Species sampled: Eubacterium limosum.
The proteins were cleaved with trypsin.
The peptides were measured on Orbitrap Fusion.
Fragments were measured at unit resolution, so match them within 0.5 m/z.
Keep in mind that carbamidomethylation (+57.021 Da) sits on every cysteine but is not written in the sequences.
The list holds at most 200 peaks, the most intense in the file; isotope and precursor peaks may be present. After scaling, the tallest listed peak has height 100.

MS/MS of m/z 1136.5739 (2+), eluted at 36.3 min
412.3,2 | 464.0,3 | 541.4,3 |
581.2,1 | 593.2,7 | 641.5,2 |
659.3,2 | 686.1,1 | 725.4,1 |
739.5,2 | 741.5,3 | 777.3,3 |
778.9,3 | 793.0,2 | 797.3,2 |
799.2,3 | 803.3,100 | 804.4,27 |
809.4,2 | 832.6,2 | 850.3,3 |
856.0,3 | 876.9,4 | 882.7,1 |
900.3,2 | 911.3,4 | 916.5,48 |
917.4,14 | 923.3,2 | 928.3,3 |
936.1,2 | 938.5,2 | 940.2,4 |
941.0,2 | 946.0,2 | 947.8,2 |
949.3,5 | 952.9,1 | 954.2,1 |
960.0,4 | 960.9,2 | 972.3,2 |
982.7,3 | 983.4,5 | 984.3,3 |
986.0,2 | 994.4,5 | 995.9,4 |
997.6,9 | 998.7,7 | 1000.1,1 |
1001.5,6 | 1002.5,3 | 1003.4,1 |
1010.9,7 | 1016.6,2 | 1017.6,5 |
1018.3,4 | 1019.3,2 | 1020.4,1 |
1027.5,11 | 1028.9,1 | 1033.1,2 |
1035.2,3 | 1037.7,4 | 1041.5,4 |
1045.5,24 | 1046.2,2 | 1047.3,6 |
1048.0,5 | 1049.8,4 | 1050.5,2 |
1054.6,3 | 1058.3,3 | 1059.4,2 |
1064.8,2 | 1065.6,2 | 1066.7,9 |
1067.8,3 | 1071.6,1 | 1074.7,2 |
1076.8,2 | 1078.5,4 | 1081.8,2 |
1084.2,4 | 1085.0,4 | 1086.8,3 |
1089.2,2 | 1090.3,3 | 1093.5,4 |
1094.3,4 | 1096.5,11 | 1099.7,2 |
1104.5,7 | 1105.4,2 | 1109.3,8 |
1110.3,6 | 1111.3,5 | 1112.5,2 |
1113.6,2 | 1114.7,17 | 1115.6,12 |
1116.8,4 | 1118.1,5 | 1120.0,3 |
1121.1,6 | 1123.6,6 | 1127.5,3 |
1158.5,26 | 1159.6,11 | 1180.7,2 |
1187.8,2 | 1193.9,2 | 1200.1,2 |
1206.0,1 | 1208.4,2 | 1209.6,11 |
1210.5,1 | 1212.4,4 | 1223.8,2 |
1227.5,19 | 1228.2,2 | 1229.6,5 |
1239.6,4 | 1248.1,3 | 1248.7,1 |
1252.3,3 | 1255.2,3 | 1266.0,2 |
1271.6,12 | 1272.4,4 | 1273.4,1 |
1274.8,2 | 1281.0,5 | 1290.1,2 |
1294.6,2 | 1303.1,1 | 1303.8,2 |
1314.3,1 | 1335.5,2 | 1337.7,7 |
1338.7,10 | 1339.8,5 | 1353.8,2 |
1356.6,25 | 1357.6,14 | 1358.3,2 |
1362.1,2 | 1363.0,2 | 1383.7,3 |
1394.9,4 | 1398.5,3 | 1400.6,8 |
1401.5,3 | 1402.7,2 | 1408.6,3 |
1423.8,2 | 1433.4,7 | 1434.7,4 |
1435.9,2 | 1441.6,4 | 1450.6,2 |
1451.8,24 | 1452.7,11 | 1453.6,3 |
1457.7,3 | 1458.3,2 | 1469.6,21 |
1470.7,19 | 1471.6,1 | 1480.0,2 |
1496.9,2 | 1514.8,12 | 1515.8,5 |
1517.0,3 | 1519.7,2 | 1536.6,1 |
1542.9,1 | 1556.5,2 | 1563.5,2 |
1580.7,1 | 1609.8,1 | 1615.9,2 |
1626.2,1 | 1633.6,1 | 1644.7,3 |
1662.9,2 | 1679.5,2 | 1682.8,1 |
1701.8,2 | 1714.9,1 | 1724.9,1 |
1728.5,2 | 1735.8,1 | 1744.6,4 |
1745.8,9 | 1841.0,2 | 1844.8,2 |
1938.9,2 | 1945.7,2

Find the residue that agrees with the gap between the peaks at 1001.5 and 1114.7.
The residue matching the gap of 113.2 is leucine or isoleucine (L/I), residue mass 113.1.

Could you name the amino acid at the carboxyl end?
It is arginine (R).

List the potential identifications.
1. SIEVVTEGGEILELPIEECR [firm]

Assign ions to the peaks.
y3 at 464.0; y4 at 593.2; y6 at 803.3; y6 M+1 at 804.4; y7 at 916.5; y7 M+1 at 917.4; b10-H2O at 983.4; b10-H2O M+1 at 984.3; b10 at 1001.5; b10 M+1 at 1002.5; y8-H2O or y18-H2O++ at 1027.5; y8 at 1045.5; b11-H2O at 1096.5; b11 at 1114.7; b11 M+1 at 1115.6; y9 at 1158.5; y9 M+1 at 1159.6; b12-H2O at 1209.6; b12-H2O M+1 at 1210.5; b12 at 1227.5; y10 at 1271.6; y10 M+1 at 1272.4; b13-H2O at 1338.7; b13-H2O M+1 at 1339.8; b13 at 1356.6; b13 M+1 at 1357.6; y11-NH3 at 1383.7; y11 at 1400.6; y11 M+1 at 1401.5; b14-H2O at 1451.8; b14-H2O M+1 at 1452.7; y12 at 1457.7; b14 at 1469.6; b14 M+1 at 1470.7; y13 at 1514.8; y13 M+1 at 1515.8

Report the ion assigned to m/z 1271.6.
The peak at m/z 1271.6 comes from y10, that is, the last 10 residues (ILELPIEECR), charge 1+.

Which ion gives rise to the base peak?
m/z 803.3 is labelled y6, which refers to the last 6 residues (PIEECR), charge 1+.